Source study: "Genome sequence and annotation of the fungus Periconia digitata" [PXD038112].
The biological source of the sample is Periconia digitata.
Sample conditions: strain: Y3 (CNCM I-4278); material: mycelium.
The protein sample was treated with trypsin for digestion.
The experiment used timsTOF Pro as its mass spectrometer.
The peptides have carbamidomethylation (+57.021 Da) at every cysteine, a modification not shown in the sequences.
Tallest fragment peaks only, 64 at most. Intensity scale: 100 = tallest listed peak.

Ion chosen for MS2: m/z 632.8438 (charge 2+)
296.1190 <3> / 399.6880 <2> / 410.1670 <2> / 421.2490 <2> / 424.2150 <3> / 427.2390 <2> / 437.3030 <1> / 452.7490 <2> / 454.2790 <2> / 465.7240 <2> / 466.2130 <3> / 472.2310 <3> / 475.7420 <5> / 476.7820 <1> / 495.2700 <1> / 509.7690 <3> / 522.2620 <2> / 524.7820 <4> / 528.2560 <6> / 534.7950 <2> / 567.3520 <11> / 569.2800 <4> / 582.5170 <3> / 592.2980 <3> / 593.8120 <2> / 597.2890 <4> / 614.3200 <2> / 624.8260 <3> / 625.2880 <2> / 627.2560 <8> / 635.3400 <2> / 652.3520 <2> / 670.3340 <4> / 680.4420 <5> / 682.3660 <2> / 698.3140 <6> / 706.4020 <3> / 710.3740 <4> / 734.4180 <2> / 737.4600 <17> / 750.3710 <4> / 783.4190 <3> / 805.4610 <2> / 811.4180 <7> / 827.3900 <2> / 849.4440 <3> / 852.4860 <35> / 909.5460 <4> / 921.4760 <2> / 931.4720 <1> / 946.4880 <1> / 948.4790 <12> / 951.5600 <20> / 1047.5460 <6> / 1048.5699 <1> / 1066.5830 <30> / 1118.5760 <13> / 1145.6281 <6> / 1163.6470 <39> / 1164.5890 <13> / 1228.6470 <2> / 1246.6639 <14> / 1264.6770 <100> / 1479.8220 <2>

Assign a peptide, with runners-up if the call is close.
TPDVDGIIHVAK
Match probability: 0.99

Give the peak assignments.
p = 1264.68, y11 = 1163.65, y8 = 852.49, y10 = 1066.58, y9 = 951.56, y7 = 737.46, b11 = 1118.58, b9 = 948.48, y5 = 567.35, b8 = 811.42, y11-H2O = 1145.63, b10 = 1047.55, y6 = 680.44, int PDVDGI = 597.29, b3-H2O = 296.12, a8 = 783.42, y4 = 454.28, y10-H2O = 1048.57

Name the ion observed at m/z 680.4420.
m/z 680.4420 is identified as y6, representing the last 6 residues (IIHVAK), charge 1+.

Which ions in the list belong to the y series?
y4, y5, y6, y7, y8, y9, y10 and y11.

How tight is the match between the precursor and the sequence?
The deviation from the calculated m/z of 632.8484 is -7.3 ppm.